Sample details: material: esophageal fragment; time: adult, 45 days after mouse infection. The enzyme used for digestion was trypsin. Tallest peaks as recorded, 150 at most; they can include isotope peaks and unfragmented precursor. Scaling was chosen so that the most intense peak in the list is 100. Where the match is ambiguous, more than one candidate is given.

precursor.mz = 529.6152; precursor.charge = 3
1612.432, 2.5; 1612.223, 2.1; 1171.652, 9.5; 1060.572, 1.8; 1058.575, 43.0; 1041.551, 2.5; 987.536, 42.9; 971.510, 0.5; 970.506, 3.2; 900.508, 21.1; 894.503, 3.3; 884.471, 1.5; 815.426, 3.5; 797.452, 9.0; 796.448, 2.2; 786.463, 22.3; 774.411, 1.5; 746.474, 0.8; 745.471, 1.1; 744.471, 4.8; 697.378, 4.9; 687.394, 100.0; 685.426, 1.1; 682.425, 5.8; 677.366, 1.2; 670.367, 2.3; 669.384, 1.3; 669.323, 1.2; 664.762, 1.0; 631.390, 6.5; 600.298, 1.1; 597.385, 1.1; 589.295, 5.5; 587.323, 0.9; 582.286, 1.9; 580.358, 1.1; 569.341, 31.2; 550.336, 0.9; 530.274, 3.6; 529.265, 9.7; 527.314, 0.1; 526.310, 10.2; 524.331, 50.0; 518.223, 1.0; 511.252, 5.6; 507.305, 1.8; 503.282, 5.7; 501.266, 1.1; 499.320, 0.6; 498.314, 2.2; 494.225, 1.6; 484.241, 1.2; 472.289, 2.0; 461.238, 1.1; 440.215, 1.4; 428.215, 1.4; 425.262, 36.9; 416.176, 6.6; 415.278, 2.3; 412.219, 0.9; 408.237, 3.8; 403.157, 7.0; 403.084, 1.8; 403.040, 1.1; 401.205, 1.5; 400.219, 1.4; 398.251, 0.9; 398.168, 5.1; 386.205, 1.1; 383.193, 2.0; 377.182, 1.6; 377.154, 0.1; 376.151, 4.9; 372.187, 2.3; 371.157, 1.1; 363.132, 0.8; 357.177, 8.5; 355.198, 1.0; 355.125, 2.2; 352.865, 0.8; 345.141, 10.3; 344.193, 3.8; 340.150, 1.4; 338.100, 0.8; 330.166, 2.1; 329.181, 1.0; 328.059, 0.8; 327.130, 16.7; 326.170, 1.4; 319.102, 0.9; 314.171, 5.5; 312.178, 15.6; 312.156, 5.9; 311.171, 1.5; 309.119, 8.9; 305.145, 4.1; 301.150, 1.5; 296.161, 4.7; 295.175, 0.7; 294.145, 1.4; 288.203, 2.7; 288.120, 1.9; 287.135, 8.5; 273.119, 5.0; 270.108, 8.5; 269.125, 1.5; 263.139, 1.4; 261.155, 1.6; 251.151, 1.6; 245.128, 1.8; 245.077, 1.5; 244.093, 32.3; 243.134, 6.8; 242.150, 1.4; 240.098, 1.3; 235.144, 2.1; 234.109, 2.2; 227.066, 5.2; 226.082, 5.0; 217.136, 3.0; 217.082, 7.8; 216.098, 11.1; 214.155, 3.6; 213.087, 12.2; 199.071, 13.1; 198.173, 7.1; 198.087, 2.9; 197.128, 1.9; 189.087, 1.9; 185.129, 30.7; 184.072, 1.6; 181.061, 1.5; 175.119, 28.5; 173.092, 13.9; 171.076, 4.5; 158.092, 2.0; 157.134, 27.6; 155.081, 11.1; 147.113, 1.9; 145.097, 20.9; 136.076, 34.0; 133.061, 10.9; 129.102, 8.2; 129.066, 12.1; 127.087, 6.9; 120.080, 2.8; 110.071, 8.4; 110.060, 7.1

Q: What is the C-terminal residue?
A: R, arginine.

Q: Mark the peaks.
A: 110.07 [Imm-H]; 136.08 [Imm-Y]; 145.10 [a2]; 155.08 [b2-H2O]; 157.13 [int. LA-CO]; 158.09 [y1-NH3]; 173.09 [b2]; 175.12 [y1]; 185.13 [int. LA]; 189.09 [int. TD-CO]; 199.07 [int. TD-H2O]; 214.16 [int. QL-CO]; 216.10 [int. DQ-CO]; 217.08 [int. TD]; 235.14 [int. VY-CO]; 242.15 [int. QL]; 244.09 [int. DQ]; 251.15 [int. LH]; 263.14 [int. VY]; 270.11 [b3-H2O]; 273.12 [int. ASN]; 288.12 [b3]; 301.15 [int. SNV]; 312.18 [y2]; 327.13 [int. TDQ-H2O]; 345.14 [int. TDQ]; 357.18 [int. DQL]; 372.19 [int. ASNV]; 377.18 [int. NVY]; 386.21 [int. LASN]; 398.17 [b4-H2O]; 400.22 [int. QLAS]; 408.24 [y3-NH3]; 416.18 [b4]; 425.26 [y3]; 428.22 [int. DQLA]; 507.31 [y4-NH3]; 511.25 [b5-H2O]; 524.33 [y4]; 582.29 [b6-H2O]; 600.30 [b6]; 669.32 [b7-H2O]; 670.37 [y5-NH3]; 687.39 [y5]; 786.46 [y6]; 900.51 [y7]; 970.51 [y8-NH3]; 971.51 [y8-NH3 isotope]; 987.54 [y8]; 1041.55 [y9-NH3]; 1058.58 [y9]; 1171.65 [y10]

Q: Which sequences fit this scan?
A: ATDQLASNVYVLHR, 0.99